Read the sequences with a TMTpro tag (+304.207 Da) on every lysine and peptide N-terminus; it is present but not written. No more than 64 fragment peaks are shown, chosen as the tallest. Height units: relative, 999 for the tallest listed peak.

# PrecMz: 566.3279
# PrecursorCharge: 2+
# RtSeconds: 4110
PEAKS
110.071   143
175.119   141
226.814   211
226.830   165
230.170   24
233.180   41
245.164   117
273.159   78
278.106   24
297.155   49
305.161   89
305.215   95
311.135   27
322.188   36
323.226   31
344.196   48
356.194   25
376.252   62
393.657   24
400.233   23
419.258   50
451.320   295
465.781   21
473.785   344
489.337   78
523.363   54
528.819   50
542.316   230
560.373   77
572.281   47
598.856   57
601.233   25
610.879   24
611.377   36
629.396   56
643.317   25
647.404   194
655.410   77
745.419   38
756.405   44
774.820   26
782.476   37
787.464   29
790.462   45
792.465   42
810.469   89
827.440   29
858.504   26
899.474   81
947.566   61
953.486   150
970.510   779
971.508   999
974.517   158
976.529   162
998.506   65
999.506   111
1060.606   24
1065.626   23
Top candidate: ALASYFR, probability 0.99
Modifications: only the fixed ones | Chemical formula: C47[13C]7H83N11[15N]2O13 | Calculated mass: 1130.6409 Da | Error: +0.3 ppm | Explained intensity: 18% | Bonds covered: 6 of 6 | Precursor neutral mass: 1130.641 Da | Residues whose order the peaks leave open: none
Fragment ions:
- 175.119: y1
- 322.188: y2
- 572.281: y4
- 643.317: y5
- 756.405: y6
- 376.252: b1
- 489.337: b2
- 560.373: b3
- 647.404: b4
- 810.469: b5
- 305.161: y2-17
- 629.396: b4-18
- 792.465: b5-18
- 782.476: a5
- 305.215: whole tag

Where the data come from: Proteolysis: trypsin. Instrument = Orbitrap Fusion Lumos.